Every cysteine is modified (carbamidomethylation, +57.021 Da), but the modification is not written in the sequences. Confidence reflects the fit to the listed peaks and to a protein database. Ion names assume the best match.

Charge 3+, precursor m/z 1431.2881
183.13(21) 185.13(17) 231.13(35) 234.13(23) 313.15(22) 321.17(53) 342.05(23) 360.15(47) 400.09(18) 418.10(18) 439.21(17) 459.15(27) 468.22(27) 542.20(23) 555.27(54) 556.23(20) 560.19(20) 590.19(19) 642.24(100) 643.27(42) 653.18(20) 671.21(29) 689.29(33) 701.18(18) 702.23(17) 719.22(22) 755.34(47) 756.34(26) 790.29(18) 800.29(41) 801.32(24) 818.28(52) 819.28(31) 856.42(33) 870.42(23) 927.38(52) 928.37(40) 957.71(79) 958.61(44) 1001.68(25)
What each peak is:
234.13  y2+ +SK
321.17  y3+ +S
468.22  y4+ +F
555.27  y5+ +S
642.24  y6+ +S
755.34  y7+ +I
870.42  y8+ +D
927.38  y9+ +G
957.71  y20++
459.15  b4+
560.19  b5+ +T
689.29  b6+ +E
818.28  b7+ +E
183.13  b2-H2O+
542.20  b5-H2O+
671.21  b6-H2O+
800.29  b7-H2O+
790.29  a7+
556.23  y5+ M+1
643.27  y6+ M+1
756.34  y7+ M+1
801.32  b7-H2O+ M+1
819.28  b7+ M+1
Sequence: VTEETEEPIVECQECETEVSPSQTGGSSGDLGDISSFSSK (0.90)
Precursor mass error: -0.1 ppm | Explained intensity: 67% | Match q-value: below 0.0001 | Neutral mass: 4290.842 Da

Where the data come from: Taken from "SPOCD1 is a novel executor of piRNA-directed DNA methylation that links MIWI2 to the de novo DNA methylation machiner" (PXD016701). Origin (species): Mus musculus. The digestion used trypsin. Instrument and fragmentation method: Orbitrap Fusion Lumos, HCD. MS2 resolution: low (0.5 m/z tolerance).